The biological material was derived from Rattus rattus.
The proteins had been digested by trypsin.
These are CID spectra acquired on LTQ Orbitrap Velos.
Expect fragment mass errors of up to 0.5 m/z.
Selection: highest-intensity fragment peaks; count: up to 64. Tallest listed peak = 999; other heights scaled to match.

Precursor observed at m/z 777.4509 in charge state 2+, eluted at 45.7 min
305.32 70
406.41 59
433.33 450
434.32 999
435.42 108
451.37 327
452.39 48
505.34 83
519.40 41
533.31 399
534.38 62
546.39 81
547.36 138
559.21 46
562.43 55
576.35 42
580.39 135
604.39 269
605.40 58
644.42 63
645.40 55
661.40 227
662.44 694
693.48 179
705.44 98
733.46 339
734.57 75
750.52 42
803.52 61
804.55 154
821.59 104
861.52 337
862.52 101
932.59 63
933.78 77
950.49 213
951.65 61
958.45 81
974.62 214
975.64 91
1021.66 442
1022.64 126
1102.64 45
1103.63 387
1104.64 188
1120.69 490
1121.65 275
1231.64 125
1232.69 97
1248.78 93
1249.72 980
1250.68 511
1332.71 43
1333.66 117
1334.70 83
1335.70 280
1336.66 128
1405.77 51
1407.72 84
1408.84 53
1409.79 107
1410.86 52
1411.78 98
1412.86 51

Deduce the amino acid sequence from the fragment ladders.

Precursor m/z = 777.4509, charge = 2+, neutral mass = 1552.887 Da.

y-ion series, C-terminus onward, starting at 19.018 (water plus a proton):
y1 451.37: +432.35 = K(+304.21)
y2 580.39: +129.02 = E
y3 693.48: +113.09 = L/I
y4 821.59: +128.11 = Q
y5 950.49: +128.90 = E
y6 1021.66: +71.17 = A
y7 1120.69: +99.03 = V
Spacing between the final y ion and MH+: 433.20 = E with the terminal +304.21

b series read N-terminus first; origin at a proton (1.007):
b1 434.32: +433.31 = E with the terminal +304.21
b2 533.31: +98.99 = V
b3 604.39: +71.08 = A
b4 733.46: +129.07 = E
b5 861.52: +128.06 = Q
b6 974.62: +113.10 = L/I
b7 1103.63: +129.01 = E
(MH+ - H2O) less the final b ion: 432.25 = K(+304.21)

Calculated mass 1552.892 Da; matched peptide [+304.2054]-EVAEQLEK[+304.2054]. Caveat: nothing in these steps tells L from I.

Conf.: 99%
Annotated peaks:
mz,ion
406.41,a(1)
433.33,y(1)-18
434.32,b(1)
435.42,b(1) isotope
451.37,y(1)
452.39,y(1) isotope
505.34,a(2)
533.31,b(2)
534.38,b(2) isotope
562.43,y(2)-18
576.35,a(3)
580.39,y(2)
604.39,b(3)
605.40,b(3) isotope
693.48,y(3)
705.44,a(4)
733.46,b(4)
734.57,b(4) isotope
803.52,y(4)-18
804.55,y(4)-17
821.59,y(4)
861.52,b(5)
862.52,b(5) isotope
932.59,y(5)-18
950.49,y(5)
951.65,y(5) isotope
974.62,b(6)
975.64,b(6) isotope
1021.66,y(6)
1022.64,y(6) isotope
1102.64,y(7)-18
1103.63,b(7)
1104.64,b(7) isotope
1120.69,y(7)
1121.65,y(7) isotope